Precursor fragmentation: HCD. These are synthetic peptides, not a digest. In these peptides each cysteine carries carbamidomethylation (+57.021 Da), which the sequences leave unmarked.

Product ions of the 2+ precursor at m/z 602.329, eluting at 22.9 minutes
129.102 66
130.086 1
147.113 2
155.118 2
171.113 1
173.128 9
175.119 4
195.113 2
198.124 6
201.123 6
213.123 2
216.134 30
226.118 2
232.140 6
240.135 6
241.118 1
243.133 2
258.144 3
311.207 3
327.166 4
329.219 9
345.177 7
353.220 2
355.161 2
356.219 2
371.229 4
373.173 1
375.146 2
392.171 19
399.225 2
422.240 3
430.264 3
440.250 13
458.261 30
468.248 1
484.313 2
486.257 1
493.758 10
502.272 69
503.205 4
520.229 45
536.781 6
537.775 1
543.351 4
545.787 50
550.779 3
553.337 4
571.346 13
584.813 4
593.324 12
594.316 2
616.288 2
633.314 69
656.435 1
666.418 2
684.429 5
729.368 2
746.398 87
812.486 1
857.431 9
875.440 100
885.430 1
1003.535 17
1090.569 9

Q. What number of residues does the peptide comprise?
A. 10 amino acid residues.

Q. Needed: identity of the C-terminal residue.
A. R, arginine.

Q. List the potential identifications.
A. LSKELLQCGR - firm

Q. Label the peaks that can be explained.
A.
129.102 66 unassigned
130.086 1 unassigned
147.113 2 unassigned
155.118 2 unassigned
171.113 1 unassigned
173.128 9 a2
175.119 4 y1
195.113 2 unassigned
198.124 6 int SK-18
201.123 6 b2
213.123 2 unassigned
216.134 30 int SK
226.118 2 unassigned
232.140 6 y2
240.135 6 int KE-18
241.118 1 unassigned
243.133 2 int EL
258.144 3 int KE
311.207 3 b3-18
327.166 4 int SKE-18
329.219 9 b3
345.177 7 int SKE
353.220 2 int KEL-18
355.161 2 unassigned
356.219 2 int ELL
371.229 4 int KEL
373.173 1 unassigned
375.146 2 y3-17
392.171 19 y3
399.225 2 unassigned
422.240 3 unassigned
430.264 3 a4
440.250 13 b4-18
458.261 30 b4
468.248 1 unassigned
484.313 2 int KELL
486.257 1 unassigned
493.758 10 y8-17(2+)
502.272 69 y8(2+)
503.205 4 y4-17
520.229 45 y4
536.781 6 y9-18(2+)
537.775 1 unassigned
543.351 4 a5
545.787 50 y9(2+)
550.779 3 unassigned
553.337 4 b5-18
571.346 13 b5
584.813 4 unassigned
593.324 12 precursor-18(2+)
594.316 2 unassigned
616.288 2 y5-17
633.314 69 y5
656.435 1 a6
666.418 2 b6-18
684.429 5 b6
729.368 2 y6-17
746.398 87 y6
812.486 1 b7
857.431 9 y7-18
875.440 100 y7
885.430 1 unassigned
1003.535 17 y8
1090.569 9 y9

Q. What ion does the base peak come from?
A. m/z 875.440 is y7: the last 7 residues (ELLQCGR), charge 1+.

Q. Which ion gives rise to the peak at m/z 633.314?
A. What appears at m/z 633.314 is y5, namely the last 5 residues (LQCGR), charge 1+.

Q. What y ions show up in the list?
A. y1, y2, y3, y4, y5, y6, y7, y8 and y9.